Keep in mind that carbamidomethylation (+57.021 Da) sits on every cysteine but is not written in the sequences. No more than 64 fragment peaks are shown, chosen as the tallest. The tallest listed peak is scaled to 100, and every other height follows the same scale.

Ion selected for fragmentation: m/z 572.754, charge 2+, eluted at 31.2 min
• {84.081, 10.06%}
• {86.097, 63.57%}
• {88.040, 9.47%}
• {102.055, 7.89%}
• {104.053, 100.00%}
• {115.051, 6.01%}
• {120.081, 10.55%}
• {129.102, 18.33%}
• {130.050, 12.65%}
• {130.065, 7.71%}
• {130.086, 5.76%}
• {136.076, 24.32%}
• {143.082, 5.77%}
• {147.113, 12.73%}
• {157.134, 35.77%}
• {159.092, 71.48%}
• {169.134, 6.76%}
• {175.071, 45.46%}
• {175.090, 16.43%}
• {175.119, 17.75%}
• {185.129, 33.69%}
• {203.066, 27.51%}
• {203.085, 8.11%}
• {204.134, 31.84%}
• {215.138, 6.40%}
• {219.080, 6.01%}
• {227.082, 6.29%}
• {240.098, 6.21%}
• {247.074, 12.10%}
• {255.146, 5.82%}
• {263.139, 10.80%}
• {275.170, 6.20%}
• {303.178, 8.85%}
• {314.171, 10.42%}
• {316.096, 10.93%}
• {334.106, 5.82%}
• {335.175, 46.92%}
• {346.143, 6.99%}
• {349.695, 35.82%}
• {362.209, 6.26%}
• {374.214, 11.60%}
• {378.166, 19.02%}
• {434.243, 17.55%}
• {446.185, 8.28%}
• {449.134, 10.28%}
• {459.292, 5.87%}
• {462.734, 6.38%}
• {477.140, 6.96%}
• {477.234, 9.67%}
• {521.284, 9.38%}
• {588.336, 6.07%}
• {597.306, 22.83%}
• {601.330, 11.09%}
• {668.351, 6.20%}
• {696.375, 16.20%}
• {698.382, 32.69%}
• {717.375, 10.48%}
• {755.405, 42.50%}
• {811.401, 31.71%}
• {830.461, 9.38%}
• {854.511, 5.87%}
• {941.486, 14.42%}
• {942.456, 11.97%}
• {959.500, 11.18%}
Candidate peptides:
- DSMDVYVMGK - very high, 99%
Elemental formula: C48H77N11O17S2
Monoisotopic mass: 1143.4940 Da
Intensity explained: 44%
Backbone bonds with an ion: 8 of 9
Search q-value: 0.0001
Protein match: cytochrome-c oxidase (coxB, Q1CZF2)
Position in protein: 101-110
Protein's organism: Myxococcus xanthus
Measured neutral mass: 1143.493 Da
Residues the ladder does not order: D1-S2
Peak assignments:
• {84.081, 10.06%} [imm K-NH3]
• {86.097, 63.57%} [unassigned]
• {88.040, 9.47%} [a1]
• {102.055, 7.89%} [unassigned]
• {104.053, 100.00%} [imm M]
• {115.051, 6.01%} [unassigned]
• {120.081, 10.55%} [unassigned]
• {129.102, 18.33%} [y1-H2O]
• {130.050, 12.65%} [unassigned]
• {130.065, 7.71%} [unassigned]
• {130.086, 5.76%} [y1-NH3]
• {136.076, 24.32%} [imm Y]
• {143.082, 5.77%} [unassigned]
• {147.113, 12.73%} [y1]
• {157.134, 35.77%} [unassigned]
• {159.092, 71.48%} [unassigned]
• {169.134, 6.76%} [unassigned]
• {175.071, 45.46%} [a2]
• {175.090, 16.43%} [unassigned]
• {175.119, 17.75%} [unassigned]
• {185.129, 33.69%} [unassigned]
• {203.066, 27.51%} [b2]
• {203.085, 8.11%} [unassigned]
• {204.134, 31.84%} [y2]
• {215.138, 6.40%} [unassigned]
• {219.080, 6.01%} [unassigned]
• {227.082, 6.29%} [unassigned]
• {240.098, 6.21%} [unassigned]
• {247.074, 12.10%} [unassigned]
• {255.146, 5.82%} [unassigned]
• {263.139, 10.80%} [unassigned]
• {275.170, 6.20%} [unassigned]
• {303.178, 8.85%} [unassigned]
• {314.171, 10.42%} [unassigned]
• {316.096, 10.93%} [b3-H2O]
• {334.106, 5.82%} [b3]
• {335.175, 46.92%} [y3]
• {346.143, 6.99%} [MDV internal]
• {349.695, 35.82%} [unassigned]
• {362.209, 6.26%} [VYV internal]
• {374.214, 11.60%} [unassigned]
• {378.166, 19.02%} [DVY internal]
• {434.243, 17.55%} [y4]
• {446.185, 8.28%} [unassigned]
• {449.134, 10.28%} [b4]
• {459.292, 5.87%} [unassigned]
• {462.734, 6.38%} [unassigned]
• {477.140, 6.96%} [unassigned]
• {477.234, 9.67%} [DVYV internal]
• {521.284, 9.38%} [unassigned]
• {588.336, 6.07%} [unassigned]
• {597.306, 22.83%} [y5]
• {601.330, 11.09%} [unassigned]
• {668.351, 6.20%} [unassigned]
• {696.375, 16.20%} [y6]
• {698.382, 32.69%} [unassigned]
• {717.375, 10.48%} [unassigned]
• {755.405, 42.50%} [unassigned]
• {811.401, 31.71%} [y7]
• {830.461, 9.38%} [unassigned]
• {854.511, 5.87%} [unassigned]
• {941.486, 14.42%} [unassigned]
• {942.456, 11.97%} [unassigned]
• {959.500, 11.18%} [unassigned]

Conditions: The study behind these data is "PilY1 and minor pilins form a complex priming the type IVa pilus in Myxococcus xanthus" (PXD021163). Sample from Myxococcus xanthus DK 1622. Sample conditions: strain: DK1622 derivative. The peptides come from proteins digested with trypsin. MS used: Q Exactive.